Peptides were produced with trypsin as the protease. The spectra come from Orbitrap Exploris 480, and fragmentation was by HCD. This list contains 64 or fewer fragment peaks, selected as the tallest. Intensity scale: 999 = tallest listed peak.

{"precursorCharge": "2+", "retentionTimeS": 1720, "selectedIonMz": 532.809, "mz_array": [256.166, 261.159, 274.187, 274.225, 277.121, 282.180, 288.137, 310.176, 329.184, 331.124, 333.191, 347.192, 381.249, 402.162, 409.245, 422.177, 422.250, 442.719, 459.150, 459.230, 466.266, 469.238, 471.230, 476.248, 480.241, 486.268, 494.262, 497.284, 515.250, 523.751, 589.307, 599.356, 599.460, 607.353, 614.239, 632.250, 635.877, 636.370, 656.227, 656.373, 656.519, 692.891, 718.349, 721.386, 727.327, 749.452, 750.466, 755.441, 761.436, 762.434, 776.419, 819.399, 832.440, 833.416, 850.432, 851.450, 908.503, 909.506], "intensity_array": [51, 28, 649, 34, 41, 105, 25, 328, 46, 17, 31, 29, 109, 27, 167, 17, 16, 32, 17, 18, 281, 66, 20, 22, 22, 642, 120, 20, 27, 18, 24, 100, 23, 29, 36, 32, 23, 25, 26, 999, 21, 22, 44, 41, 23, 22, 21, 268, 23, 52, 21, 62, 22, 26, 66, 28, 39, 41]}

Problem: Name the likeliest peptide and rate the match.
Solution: [-17.0265]-QVVVGLPDVR (prob. 99%)

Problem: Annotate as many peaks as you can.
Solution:
256.166  internal VVG
274.187  y2
282.180  a3
310.176  b3
381.249  a4
409.245  b4
466.266  b5
469.238  y4-NH3
486.268  y4
599.356  y5
656.373  y6
755.441  y7

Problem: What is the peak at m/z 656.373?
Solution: m/z 656.373 corresponds to y6, i.e. the last 6 residues (GLPDVR), charge 1+.

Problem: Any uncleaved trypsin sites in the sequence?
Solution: Zero missed sites.

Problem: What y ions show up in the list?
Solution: y2, y4, y5, y6 and y7.